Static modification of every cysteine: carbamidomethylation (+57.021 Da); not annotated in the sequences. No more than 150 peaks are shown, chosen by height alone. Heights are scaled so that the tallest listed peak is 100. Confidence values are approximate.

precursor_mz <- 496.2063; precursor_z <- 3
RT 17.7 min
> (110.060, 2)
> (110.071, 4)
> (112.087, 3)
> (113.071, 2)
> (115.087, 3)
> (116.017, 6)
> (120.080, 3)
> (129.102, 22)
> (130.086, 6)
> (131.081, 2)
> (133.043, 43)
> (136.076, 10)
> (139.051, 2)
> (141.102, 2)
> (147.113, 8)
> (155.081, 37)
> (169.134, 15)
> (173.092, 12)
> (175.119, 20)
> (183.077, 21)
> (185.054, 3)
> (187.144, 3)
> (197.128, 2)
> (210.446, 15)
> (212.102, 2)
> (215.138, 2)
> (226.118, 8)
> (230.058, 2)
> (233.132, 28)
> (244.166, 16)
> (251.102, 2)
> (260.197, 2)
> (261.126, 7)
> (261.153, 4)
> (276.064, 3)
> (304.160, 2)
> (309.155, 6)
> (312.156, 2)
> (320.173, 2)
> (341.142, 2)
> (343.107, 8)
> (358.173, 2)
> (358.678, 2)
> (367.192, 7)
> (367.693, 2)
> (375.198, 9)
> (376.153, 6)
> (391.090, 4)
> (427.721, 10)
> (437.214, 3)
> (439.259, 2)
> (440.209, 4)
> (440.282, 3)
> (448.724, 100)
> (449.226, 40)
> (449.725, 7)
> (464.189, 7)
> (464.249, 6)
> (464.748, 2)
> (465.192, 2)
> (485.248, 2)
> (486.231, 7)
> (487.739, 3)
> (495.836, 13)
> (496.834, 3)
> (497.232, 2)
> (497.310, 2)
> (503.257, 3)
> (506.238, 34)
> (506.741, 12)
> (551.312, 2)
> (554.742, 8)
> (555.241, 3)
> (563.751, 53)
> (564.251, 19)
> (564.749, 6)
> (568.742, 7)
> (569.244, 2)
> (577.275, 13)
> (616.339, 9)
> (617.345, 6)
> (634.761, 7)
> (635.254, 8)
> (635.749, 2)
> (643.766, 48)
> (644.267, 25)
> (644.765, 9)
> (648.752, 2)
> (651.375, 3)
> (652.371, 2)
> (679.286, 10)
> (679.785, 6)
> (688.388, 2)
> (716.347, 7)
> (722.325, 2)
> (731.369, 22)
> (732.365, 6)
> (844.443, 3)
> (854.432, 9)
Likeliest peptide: EACDDYRLCER
Confidence in the match: 99%
Modifications: only the fixed ones
Error: -0.4 ppm
Share of listed intensity explained: 60%
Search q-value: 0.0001
From protein: Matrix Gla protein (MGP, P08493)
Taxon: Homo sapiens
Neutral mass: 1485.597 Da
Residues the ladder does not order: none
Fragment annotation:
448.724,y6(2+)
563.751,y8(2+)
643.766,y9(2+)
133.043,Imm-C(cam)
449.226,y6(2+) 13C
506.238,y7(2+)
644.267,y9(2+) 13C
183.077,b2-H2O
175.119,y1
564.251,y8(2+) 13C
577.275,y4
173.092,a2
506.741,y7(2+) 13C
136.076,Imm-Y
679.286,y10(2+)
644.765,y9(2+) 13C2
635.254,y9-NH3(2+)
343.107,b3-H2O
554.742,y8-H2O(2+)
367.192,y5(2+)
464.189,y3
449.725,y6(2+) 13C2
634.761,y9-H2O(2+)
716.347,y5-NH3
564.749,y8(2+) 13C2
679.785,y10(2+) 13C
391.090,internal CDD
440.209,y6-NH3(2+)
112.087,Imm-R-NH3
276.064,internal CD
555.241,y8-H2O(2+) 13C
304.160,y2
320.173,internal YR
367.693,y5(2+) 13C
465.192,y3 13C
Probable second peptide in the scan: M[Oxidation]LDLQNNK/2 at m/z 496.25, with y1 147.113, b2 261.126, y3 375.198, b3 376.153, y4 503.257, y5 616.339, y6 731.369

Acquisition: In terms of species, the sample is from Homo sapiens. Conditions of this sample: material: aortic valve leaflet; extract: 4 M guanidine hydrochloride extract (core matrisome), deglycosylated. Digestion protease: trypsin. The instrument in this experiment was Q Exactive HF; ions were fragmented by HCD.